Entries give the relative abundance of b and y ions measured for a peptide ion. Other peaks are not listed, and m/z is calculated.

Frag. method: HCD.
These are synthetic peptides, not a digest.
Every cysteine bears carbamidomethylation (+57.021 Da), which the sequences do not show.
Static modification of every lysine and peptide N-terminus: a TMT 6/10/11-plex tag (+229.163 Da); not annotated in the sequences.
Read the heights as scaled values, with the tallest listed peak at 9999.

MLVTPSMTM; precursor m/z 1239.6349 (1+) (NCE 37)
251.106 400 "y2"
361.211 7201 "b1"
474.295 9999 "b2"
566.231 300 "y5"
573.363 6801 "b3"
674.411 2800 "b4"
858.496 600 "b6"
989.536 100 "b7"

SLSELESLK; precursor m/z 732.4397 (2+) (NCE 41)
317.202 9301 "b1"
376.276 9301 "y1"
430.286 4199 "b2"
489.360 2800 "y2"
517.318 3798 "b3"
576.392 7299 "y3"
646.361 9999 "b4"
705.434 3999 "y4"
759.445 4799 "b5"
818.518 3899 "y5"
888.488 7299 "b6"
947.561 2300 "y6"
975.520 4899 "b7"
1034.593 3200 "y7"
1088.604 1200 "b8"
1147.677 1600 "y8"

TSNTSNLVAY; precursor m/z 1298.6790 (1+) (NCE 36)
331.218 1500 "b1"
418.250 1300 "b2"
532.293 2300 "b3"
633.341 1999 "b4"
720.373 2700 "b5"
834.415 9999 "b6"
947.500 4099 "b7"
1046.568 1300 "b8"
1117.605 300 "b9"

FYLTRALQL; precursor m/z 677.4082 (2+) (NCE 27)
260.160 2099 "y2"
377.239 4099 "b1"
455.771 2199 "b5^2"
491.290 700 "b6^2"
540.302 1300 "b2"
547.832 2099 "b7^2"
600.383 600 "y5"
611.861 9999 "b8^2"
653.386 1300 "b3"
701.430 1400 "y6"
754.434 500 "b4"
814.515 1100 "y7"
977.578 2900 "y8"
1094.656 500 "b7"

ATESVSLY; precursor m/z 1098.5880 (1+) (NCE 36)
301.207 3300 "b1"
402.255 2400 "b2"
531.298 6801 "b3"
618.330 9999 "b4"
717.398 3401 "b5"
804.430 3798 "b6"
917.514 300 "b7"

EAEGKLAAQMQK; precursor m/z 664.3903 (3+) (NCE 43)
359.213 7597 "b1"
376.276 9999 "y1"
430.250 2800 "b2"
487.290 5200 "b5^2"
504.334 4399 "y2"
543.832 2900 "b6^2"
559.292 3401 "b3"
579.350 3798 "b7^2"
614.869 2600 "b8^2"
616.314 1800 "b4"
635.375 3401 "y3"
678.898 2099 "b9^2"
716.939 900 "y9^2"
744.418 900 "b10^2"
763.433 1600 "y4"
808.448 700 "b11^2"
834.471 2300 "y5"
905.508 2099 "y6"
973.572 1100 "b5"
1018.592 1000 "y7"

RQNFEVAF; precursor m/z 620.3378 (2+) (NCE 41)
166.086 3501 "y1"
237.123 900 "y2"
336.192 100 "y3"
386.271 800 "b1"
388.224 1200 "b4^2"
452.746 9999 "b5^2"
502.280 1000 "b6^2"
514.330 300 "b2"
537.798 400 "b7^2"
628.373 800 "b3"
775.441 1000 "b4"
904.484 5200 "b5"
1003.552 600 "b6"
1074.589 100 "b7"

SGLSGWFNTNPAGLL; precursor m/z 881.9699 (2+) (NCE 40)
132.102 300 "y1"
245.186 400 "y2"
317.202 1500 "b1"
373.245 400 "y4"
374.224 2199 "b2"
470.297 1100 "y5"
487.308 3999 "b3"
574.340 3601 "b4"
631.361 8500 "b5"
799.431 700 "y8"
817.441 9999 "b6"
964.509 4899 "b7"
1078.552 3300 "b8"
1179.600 900 "b9"
1276.632 800 "y12"
1293.642 1999 "b10"

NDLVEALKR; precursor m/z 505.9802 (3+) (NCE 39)
175.119 5297 "y1"
266.692 400 "y2^2"
323.234 400 "y3^2"
344.213 1100 "b1"
358.753 9999 "y4^2"
423.274 500 "y5^2"
459.240 8100 "b2"
472.808 700 "y6^2"
529.350 5898 "y7^2"
532.377 200 "y2"
572.324 5000 "b3"
586.864 1000 "y8^2"
645.461 100 "y3"
671.393 6000 "b4"
716.498 400 "y4"
800.435 2199 "b5"
845.541 500 "y5"
871.472 900 "b6"
944.609 200 "y6"
984.556 300 "b7"

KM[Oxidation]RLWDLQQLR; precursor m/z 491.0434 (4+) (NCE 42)
175.119 9999 "y1"
288.203 2099 "y2"
294.218 1100 "b1^2"
297.526 200 "b3^3"
367.735 200 "b2^2"
416.262 2500 "y3"
435.590 900 "b6^3"
544.320 3100 "y4"
587.428 200 "b1"
595.368 700 "b5^2"
614.352 500 "y9^2"
652.881 200 "b6^2"
657.404 5297 "y5"
772.431 1500 "y6"
773.452 700 "b8^2"
958.510 700 "y7"
1071.595 300 "y8"

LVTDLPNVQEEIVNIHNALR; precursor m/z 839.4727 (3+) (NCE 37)
175.119 700 "y1"
288.203 200 "y2"
305.675 300 "y5^2"
343.254 700 "b1"
359.240 400 "y3"
362.217 100 "y6^2"
419.238 300 "y7^2"
442.323 900 "b2"
468.772 300 "y8^2"
473.283 1100 "y4"
543.370 400 "b3"
610.342 2099 "y5"
658.397 7797 "b4"
723.426 900 "y6"
771.481 9999 "b5"
837.469 2700 "y7"
868.534 200 "b6"
936.537 3100 "y8"
982.577 3300 "b7"
1049.621 1600 "y9"
1081.646 1500 "b8"
1178.664 1600 "y10"
1209.704 300 "b9"
1307.707 1800 "y11"
1338.747 100 "b10"
1435.765 1100 "y12"
1467.789 200 "b11"
1534.834 200 "y13"
1648.877 100 "y14"

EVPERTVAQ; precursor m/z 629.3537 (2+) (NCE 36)
147.076 4099 "y1"
218.114 3999 "y2"
359.213 9198 "b1"
420.742 3000 "b5^2"
458.281 9398 "b2"
471.266 1999 "b6^2"
520.801 2700 "b7^2"
555.334 600 "b3"
556.319 4499 "b8^2"
574.331 3501 "y5"
684.377 3798 "b4"
800.426 9999 "y7"
899.495 7001 "y8"
1111.631 900 "b8"